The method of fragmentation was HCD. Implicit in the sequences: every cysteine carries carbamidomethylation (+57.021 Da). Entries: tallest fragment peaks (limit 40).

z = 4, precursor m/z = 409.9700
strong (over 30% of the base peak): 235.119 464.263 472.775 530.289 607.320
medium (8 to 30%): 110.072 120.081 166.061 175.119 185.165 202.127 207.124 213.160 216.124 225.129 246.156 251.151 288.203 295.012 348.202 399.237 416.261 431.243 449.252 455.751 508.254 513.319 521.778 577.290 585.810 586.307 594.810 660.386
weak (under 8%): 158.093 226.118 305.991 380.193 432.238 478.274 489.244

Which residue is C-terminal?
The residue is arginine (R).

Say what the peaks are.
175.119 y1
288.203 y2
416.261 y3
513.319 y4
660.386 y5
472.775 y7++
530.289 y8++
594.810 y9++
235.119 b2
348.202 b3
449.252 b4
225.129 b4++
489.244 b8++
158.093 y1-NH3
399.237 y3-NH3
464.263 y7-NH3++
521.778 y8-NH3++
585.810 y9-H2O++
431.243 b4-H2O
216.124 b4-H2O++
207.124 a2
226.118 PQ internal
251.151 HL internal
432.238 QRF internal
110.072 immonium H
120.081 immonium F
586.307 y9-H2O++ isotope

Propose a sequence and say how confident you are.
PHLTEDQRFPQLR 99%

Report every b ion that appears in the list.
b2, b3, b4 and b8.